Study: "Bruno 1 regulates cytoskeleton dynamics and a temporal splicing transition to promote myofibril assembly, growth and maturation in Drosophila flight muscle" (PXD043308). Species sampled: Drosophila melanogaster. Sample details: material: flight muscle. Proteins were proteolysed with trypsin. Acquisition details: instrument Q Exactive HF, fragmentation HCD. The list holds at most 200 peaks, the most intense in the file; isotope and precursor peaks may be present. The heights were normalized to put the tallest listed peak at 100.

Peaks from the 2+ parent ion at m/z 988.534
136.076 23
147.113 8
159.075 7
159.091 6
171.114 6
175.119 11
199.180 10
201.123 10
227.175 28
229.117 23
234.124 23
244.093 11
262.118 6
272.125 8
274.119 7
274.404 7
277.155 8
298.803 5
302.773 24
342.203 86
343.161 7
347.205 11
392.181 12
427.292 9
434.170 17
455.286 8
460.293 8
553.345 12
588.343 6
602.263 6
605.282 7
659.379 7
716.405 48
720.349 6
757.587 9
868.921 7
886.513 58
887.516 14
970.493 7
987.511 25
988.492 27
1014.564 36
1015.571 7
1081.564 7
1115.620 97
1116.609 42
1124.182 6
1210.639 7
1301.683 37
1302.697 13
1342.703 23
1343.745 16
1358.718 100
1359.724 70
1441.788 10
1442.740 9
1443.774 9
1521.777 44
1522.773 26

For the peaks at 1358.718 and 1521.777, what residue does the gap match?
Gap of 163.059 observed, consistent with residue mass 163.063 for tyrosine (Y).

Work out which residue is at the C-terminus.
R, that is, arginine.

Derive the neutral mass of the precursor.
The neutral mass is 1975.053 Da, from (m/z − 1.00728) × 2.

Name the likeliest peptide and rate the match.
- LLDLYGWTQGLGAQITAR [confident]

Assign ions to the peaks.
- y13, 1358.718
- y11, 1115.620
- b3, 342.203
- y13 M+1, 1359.724
- y9, 886.513
- y7, 716.405
- y14, 1521.777
- y12, 1301.683
- y10, 1014.564
- b2, 227.175
- y14 M+1, 1522.773
- immonium Y, 136.076
- int LD, 229.117
- y9 M+1, 887.516
- y12 M+1, 1302.697
- int DLY, 392.181
- y1, 175.119
- y3, 347.205
- int LD-CO, 201.123
- a2, 199.180
- a4, 427.292
- y4, 460.293
- b4, 455.286
- int LY, 277.155
- y10 M+1, 1015.571
- y6, 659.379
- y5, 588.343
- int GL, 171.114
- immonium W, 159.091